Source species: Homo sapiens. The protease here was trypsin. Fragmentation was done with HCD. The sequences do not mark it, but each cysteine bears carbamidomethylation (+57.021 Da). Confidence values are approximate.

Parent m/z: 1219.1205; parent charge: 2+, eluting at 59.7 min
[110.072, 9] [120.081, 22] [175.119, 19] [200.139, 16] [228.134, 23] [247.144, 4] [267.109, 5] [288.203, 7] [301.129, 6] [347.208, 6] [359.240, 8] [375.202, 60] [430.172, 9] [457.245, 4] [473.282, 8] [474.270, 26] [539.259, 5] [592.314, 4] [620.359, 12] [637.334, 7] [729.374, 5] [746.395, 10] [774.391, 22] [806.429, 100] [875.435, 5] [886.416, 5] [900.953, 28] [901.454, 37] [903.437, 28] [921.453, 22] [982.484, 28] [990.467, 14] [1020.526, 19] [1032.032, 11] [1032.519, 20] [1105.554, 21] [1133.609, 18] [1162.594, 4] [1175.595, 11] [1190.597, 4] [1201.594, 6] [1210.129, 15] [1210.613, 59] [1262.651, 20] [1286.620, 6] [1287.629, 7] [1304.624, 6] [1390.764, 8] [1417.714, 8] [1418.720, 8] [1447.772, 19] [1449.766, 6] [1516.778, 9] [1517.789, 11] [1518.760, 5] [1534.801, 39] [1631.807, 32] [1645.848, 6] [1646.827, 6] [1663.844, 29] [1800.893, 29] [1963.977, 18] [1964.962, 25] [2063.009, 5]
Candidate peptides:
1. NLFVYHESGKEIVDWFNALR | 99%
Modified residues: none; Theoretical neutral mass: 2436.2226 Da; Precursor mass error: +1.6 ppm; Intensity explained: 89%
Peaks accounted for: 806.429 [y6]; 375.202 [b3]; 1210.613 [precursor-NH3²⁺]; 1534.801 [y13]; 901.454 [y15²⁺ 13C]; 1631.807 [b14]; 1663.844 [y14]; 1800.893 [y15]; 900.953 [y15²⁺]; 903.437 [b7]; 982.484 [y16²⁺]; 474.270 [b4]; 1964.962 [b16]; 228.134 [b2]; 921.453 [y7]; 774.391 [b6]; 120.081 [F immonium]; 1105.554 [y18²⁺]; 1262.651 [y10]; 175.119 [y1]; 1447.772 [y12]; 1020.526 [y8]; 1133.609 [y9]; 1963.977 [y16]; 200.139 [a2]; 990.467 [b8]; 1175.595 [b10]; 1517.789 [b13 13C]; 746.395 [a6]; 430.172 [int. YHE]; 110.072 [H immonium]; 1516.778 [b13]; 473.282 [y4]; 1418.720 [b12 13C]; 1417.714 [b12]; 359.240 [y3]; 637.334 [b5]; 1287.629 [b11-H2O 13C]; 288.203 [y2]; 1646.827 [y14-NH3]; 1304.624 [b11]; 347.208 [a3]; 301.129 [int. YH]; 1286.620 [b11-H2O]; 886.416 [b7-NH3]; 267.109 [int. HE]; 875.435 [a7]; 457.245 [b4-NH3]; 247.144 [int. FV]